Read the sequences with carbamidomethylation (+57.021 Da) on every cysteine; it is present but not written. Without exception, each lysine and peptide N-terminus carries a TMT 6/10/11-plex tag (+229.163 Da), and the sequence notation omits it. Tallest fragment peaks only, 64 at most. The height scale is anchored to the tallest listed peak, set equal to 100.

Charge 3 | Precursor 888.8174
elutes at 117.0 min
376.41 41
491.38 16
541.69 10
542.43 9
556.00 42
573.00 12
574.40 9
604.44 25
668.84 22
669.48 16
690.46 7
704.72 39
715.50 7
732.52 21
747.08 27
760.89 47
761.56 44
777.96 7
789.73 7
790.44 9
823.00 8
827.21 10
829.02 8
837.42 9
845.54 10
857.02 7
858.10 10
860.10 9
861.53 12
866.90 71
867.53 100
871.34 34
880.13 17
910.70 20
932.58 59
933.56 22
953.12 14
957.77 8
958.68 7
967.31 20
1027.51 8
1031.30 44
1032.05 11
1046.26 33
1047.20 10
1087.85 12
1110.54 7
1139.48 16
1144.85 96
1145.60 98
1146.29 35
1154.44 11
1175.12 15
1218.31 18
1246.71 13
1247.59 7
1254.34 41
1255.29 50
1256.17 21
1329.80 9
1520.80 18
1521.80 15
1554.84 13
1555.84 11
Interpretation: SAWPRPGEPEALPDSLQLDK - 99%
Theoretical neutral mass: 2663.4325 Da | Mass error: -0.8 ppm | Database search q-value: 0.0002 | From protein: Retinoic acid-induced protein 1 (RAI1, Q7Z5J4) | Protein positions: 656-675 | Protein's organism: Homo sapiens | Order taken from the database: P4-P6, G7-E8, P9-E10, P13-D14
Annotated peaks: y8 = 1144.85, b14++ = 866.90, y6 = 932.58, b12++ = 760.89, b17++ = 1031.30, b8++ = 556.00, y1 = 376.41, b11++ = 704.72, y14++ = 871.34, y17++ = 1046.26, y3 = 604.44, y6 iso1 = 933.56, b10++ = 668.84, y4 = 732.52, b16++ = 967.31, b15++ or y15-H2O++ = 910.70, b12 = 1520.80, y2 = 491.38, y18++ = 1139.48, b12 iso1 = 1521.80, y19++ = 1175.12, y12 = 1554.84, b18++ = 1087.85, y8++ = 573.00, y12 iso1 = 1555.84, y5 = 845.54, b14-H2O++ = 858.10, b3 = 574.40, y12++ = 777.96, y4-NH3 = 715.50, b8 = 1110.54

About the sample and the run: Sample source (organism): Homo sapiens. The sample was digested using trypsin. Fragmentation by CID; spectra measured on Orbitrap Fusion Lumos. The fragment scans are low resolution (about ±0.5 m/z).